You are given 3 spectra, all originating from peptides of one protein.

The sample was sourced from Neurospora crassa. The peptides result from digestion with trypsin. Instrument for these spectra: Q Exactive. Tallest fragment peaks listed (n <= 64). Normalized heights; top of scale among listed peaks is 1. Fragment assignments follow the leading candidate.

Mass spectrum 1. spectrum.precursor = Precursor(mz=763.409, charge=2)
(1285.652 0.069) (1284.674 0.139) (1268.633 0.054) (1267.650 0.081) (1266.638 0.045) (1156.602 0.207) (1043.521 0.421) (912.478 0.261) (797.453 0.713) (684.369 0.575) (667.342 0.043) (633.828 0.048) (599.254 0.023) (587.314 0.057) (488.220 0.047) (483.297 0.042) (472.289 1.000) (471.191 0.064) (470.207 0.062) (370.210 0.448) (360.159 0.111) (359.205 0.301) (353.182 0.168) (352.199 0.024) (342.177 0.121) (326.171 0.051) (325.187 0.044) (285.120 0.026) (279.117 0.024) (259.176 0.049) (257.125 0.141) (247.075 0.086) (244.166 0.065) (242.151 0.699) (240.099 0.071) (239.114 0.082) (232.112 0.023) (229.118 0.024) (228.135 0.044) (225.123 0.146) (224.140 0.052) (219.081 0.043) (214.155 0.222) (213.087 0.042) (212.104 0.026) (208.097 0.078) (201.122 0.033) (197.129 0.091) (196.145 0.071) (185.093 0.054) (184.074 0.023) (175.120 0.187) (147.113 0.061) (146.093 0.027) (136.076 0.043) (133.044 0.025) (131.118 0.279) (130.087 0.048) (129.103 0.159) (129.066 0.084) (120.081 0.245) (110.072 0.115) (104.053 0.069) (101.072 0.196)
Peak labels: 472.289 is y4; 797.453 is y7; 242.151 is b2; 684.369 is y6; 370.210 is b3; 1043.521 is y9; 359.205 is y3; 912.478 is y8; 214.155 is a2; 1156.602 is y10; 101.072 is imm. Q; 175.120 is y1; 353.182 is b3-NH3; 225.123 is b2-NH3; 257.125 is internal QQ; 1284.674 is y11; 342.177 is y3-NH3; 360.159 is internal IMD; 247.075 is internal MD; 1267.650 is y11-NH3; 104.053 is imm. M; 587.314 is y5; 185.093 is internal PS; 224.140 is b2-H2O; 326.171 is internal DLP; 633.828 is y11-H2O(2+); 488.220 is internal QIMD; 667.342 is y6-NH3; 219.081 is internal MD-CO; 213.087 is internal PD; 483.297 is b4; 201.122 is internal DL-CO; 352.199 is b3-H2O; 229.118 is internal DL
Best hit: IQQIMDLPDLPSR
Certainty: high
Runners-up: none

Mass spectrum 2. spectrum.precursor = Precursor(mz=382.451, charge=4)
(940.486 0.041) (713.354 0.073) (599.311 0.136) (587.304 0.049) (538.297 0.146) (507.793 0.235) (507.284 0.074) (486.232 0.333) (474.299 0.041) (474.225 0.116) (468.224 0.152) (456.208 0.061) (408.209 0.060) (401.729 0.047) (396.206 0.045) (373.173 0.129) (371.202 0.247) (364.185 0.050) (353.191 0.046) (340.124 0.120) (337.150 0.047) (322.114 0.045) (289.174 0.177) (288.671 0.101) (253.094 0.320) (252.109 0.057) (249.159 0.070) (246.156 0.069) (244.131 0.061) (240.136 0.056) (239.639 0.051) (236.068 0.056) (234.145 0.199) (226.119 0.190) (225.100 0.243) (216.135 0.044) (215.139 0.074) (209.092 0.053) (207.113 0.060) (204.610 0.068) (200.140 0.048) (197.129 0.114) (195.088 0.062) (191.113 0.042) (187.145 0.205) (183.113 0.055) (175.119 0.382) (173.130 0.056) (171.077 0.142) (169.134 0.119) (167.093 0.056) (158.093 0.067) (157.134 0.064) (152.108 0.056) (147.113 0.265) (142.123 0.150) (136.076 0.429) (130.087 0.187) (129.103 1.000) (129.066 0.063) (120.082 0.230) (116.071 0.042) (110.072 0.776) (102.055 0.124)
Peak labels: 129.103 is y1-H2O; 110.072 is imm. H; 486.232 is y4; 147.113 is y1; 371.202 is y3; 187.145 is a2; 234.145 is y2; 130.087 is y1-NH3; 468.224 is y4-H2O; 599.311 is y5; 373.173 is internal DKE; 102.055 is imm. E; 340.124 is internal DHS; 197.129 is b2-H2O; 215.139 is b2; 713.354 is y6; 587.304 is b5; 353.191 is y3-H2O; 322.114 is internal DHS-H2O; 216.135 is y2-H2O; 940.486 is y8
Best hit: LTDKELNNIDHSK
Certainty: high
Runners-up: none

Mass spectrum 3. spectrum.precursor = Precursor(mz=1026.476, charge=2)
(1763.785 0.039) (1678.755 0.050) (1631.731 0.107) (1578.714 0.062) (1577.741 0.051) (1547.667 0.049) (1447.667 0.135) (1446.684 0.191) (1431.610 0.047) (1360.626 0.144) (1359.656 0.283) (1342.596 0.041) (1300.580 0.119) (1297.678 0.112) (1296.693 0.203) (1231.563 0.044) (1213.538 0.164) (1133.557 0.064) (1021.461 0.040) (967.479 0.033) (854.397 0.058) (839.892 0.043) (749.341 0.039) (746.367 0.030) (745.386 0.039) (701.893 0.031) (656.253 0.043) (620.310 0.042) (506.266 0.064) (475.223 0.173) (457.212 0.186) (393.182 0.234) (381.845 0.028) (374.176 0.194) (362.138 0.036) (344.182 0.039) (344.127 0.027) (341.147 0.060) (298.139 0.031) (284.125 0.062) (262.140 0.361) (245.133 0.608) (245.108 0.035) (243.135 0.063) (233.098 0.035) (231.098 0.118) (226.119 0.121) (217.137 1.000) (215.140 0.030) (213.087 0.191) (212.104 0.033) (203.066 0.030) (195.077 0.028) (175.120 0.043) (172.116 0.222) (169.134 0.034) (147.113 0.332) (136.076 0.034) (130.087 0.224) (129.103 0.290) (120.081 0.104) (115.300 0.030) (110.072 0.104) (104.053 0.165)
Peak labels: 217.137 is a2; 245.133 is b2; 262.140 is y2; 147.113 is y1; 129.103 is y1-H2O; 1359.656 is y11; 393.182 is y3; 130.087 is y1-NH3; 374.176 is b3; 213.087 is internal ET-H2O; 1446.684 is y12; 457.212 is b4-H2O; 475.223 is b4; 104.053 is imm. M; 231.098 is internal ET; 1133.557 is y9; 506.266 is y4; 243.135 is internal LE; 1577.741 is y13; 1678.755 is y14; 839.892 is y14(2+); 620.310 is y5; 749.341 is y6; 344.182 is internal LET; 362.138 is internal ETM; 233.098 is internal TM; 215.140 is internal LE-CO; 344.127 is internal ETM-H2O
Best hit: MLETMSPEIRDENIMDK
Certainty: high
Runners-up: none

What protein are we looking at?
MIF4G domain-containing protein (NCU07868, U9WGE0).